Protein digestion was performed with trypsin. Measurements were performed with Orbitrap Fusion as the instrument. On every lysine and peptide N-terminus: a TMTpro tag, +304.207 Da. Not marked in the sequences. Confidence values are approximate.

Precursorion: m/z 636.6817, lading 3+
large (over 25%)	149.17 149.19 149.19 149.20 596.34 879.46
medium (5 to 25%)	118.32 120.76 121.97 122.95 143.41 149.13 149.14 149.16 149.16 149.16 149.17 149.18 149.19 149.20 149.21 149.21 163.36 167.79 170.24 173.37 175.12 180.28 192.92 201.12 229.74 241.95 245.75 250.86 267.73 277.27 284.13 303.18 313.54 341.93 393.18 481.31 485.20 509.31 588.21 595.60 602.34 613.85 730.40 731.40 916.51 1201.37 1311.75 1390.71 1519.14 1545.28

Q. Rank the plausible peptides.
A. GFSPADISVQWLQR
Assignment confidence: 0.99
Alternatives: none found

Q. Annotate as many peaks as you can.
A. y1 at 175.12 | PAD internal at 284.13 | y2 at 303.18 | a2 at 481.31 | b2 at 509.31 | b3 at 596.34 | y4 at 602.34 | y5 at 730.40 | b6 at 879.46 | y7 at 916.51

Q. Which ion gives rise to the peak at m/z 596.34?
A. Peak at m/z 596.34, assigned b3: the first 3 residues (GFS), charge 1+.

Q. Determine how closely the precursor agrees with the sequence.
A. Calculated m/z: 636.6815; error: +0.4 ppm.